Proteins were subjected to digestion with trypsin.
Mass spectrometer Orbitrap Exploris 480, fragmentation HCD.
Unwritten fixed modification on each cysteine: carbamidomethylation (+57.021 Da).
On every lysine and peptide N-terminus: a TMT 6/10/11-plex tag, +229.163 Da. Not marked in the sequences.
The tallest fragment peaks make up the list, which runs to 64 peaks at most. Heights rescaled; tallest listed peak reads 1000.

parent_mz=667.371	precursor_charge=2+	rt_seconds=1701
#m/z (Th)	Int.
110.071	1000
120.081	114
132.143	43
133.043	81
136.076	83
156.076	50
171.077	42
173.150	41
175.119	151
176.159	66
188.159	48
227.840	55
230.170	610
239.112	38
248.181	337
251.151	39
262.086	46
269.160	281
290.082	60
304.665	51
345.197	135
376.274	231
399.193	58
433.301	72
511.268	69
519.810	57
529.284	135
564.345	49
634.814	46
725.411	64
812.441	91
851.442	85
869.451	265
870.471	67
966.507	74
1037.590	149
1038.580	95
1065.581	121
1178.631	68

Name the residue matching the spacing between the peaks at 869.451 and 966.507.
The interval measures 97.056 and matches proline (P), residue mass 97.053.

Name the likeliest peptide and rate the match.
DPSPVSGPVHL (prob. 0.99)

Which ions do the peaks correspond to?
269.160 (y2); 345.197 (b1); 529.284 (b3); 725.411 (b5); 812.441 (b6); 869.451 (b7); 966.507 (b8); 1065.581 (b9); 251.151 (y2-18); 511.268 (b3-18); 851.442 (b7-18); 1037.590 (a9); 110.071 (immonium H); 230.170 (whole tag)

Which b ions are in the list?
b1, b3, b5, b6, b7, b8 and b9.

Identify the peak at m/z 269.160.
m/z 269.160 represents y2, namely the last 2 residues (HL), charge 1+.

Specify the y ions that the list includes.
y2.